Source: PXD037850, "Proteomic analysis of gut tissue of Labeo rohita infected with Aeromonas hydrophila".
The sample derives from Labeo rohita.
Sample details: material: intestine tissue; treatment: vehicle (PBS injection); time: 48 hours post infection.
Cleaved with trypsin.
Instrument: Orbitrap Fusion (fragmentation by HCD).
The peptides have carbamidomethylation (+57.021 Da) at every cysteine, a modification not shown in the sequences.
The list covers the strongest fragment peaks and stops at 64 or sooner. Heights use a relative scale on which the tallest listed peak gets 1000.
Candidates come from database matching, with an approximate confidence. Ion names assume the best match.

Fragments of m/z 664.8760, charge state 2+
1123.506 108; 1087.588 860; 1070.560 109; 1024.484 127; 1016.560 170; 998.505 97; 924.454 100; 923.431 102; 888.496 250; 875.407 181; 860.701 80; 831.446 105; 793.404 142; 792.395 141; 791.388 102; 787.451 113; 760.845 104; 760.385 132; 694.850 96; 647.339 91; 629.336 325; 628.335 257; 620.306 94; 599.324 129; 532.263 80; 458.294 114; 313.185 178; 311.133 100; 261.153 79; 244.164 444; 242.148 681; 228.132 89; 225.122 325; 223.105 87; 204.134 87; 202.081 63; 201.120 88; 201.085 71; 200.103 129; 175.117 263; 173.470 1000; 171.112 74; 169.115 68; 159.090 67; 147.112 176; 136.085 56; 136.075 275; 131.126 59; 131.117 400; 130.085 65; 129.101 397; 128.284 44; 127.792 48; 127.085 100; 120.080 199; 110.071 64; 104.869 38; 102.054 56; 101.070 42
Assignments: {"147.112": "y1 +K", "244.164": "y2 +P", "458.294": "y4 +TL", "787.451": "y7 +TEV", "888.496": "y8 +T", "1016.560": "y9 +Q", "1087.588": "y10 +A", "242.148": "b2 +IQ", "313.185": "b3 +A", "129.101": "y1-H2O", "130.085": "y1-NH3", "1070.560": "y10-NH3", "599.324": "y11-H2O(2+)", "225.122": "b2-NH3", "101.070": "imm. Q", "102.054": "imm. E"}
Candidates:
  IQAQTTEVTLPK 0.99
Modifications: none
Elemental formula: C58H101N15O20
Calculated monoisotopic mass: 1327.7347 Da
Precursor error: +2.0 ppm
Share of listed intensity explained: 41%
Bond coverage: 7 of 11
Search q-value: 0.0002
From protein: Plasma protease C1 inhibitor (H4Q32_007541, A0ABQ8MG46)
Neutral mass: 1327.737 Da